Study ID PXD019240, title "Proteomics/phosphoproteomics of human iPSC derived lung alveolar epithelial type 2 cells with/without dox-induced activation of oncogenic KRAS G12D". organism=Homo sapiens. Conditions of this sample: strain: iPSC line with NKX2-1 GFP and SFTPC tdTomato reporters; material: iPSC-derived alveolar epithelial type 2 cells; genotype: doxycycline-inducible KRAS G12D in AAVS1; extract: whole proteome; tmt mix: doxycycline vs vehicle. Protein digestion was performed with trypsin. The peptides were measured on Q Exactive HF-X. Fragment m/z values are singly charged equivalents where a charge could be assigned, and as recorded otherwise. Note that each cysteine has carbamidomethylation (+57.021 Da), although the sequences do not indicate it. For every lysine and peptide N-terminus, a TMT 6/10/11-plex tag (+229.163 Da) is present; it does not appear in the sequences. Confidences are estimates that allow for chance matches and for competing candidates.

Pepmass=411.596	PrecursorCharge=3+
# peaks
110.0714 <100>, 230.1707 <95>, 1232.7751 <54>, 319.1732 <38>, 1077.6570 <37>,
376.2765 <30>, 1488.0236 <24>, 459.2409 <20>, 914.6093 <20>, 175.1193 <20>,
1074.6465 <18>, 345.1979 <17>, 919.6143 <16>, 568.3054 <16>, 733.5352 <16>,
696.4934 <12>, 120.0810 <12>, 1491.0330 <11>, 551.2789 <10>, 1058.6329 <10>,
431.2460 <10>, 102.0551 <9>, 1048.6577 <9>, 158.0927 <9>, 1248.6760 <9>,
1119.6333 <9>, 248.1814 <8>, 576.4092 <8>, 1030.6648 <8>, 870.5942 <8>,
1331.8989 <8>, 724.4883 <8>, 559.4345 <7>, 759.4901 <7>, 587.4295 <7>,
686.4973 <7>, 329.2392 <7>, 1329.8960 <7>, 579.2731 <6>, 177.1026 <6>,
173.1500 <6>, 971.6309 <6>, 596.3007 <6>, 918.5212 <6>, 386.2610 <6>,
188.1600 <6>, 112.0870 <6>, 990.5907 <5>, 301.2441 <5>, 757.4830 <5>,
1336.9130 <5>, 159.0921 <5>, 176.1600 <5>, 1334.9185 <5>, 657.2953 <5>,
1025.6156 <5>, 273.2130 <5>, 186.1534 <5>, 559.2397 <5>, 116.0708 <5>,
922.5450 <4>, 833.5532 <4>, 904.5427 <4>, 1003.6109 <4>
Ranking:
* VKLDGSR | 0.90
PTMs: only the fixed ones
Theoretical neutral mass: 1231.7654 Da
Cleavages seen: 5 of 6
Protein match: Small ribosomal subunit protein eS7 (RPS7, P62081)
Residues: 146-152
Organism: Homo sapiens
Measured neutral mass: 1231.766 Da
Marked peaks: imm(R-NH3) (112.09), y1-NH3 (158.09), y1 (175.12), tag ion (230.17), a1 (301.24), y3 (319.17), b1 (329.24), b2 (686.50), y6 (904.54), b4 (914.61), b5 (971.63), precursor (1232.78)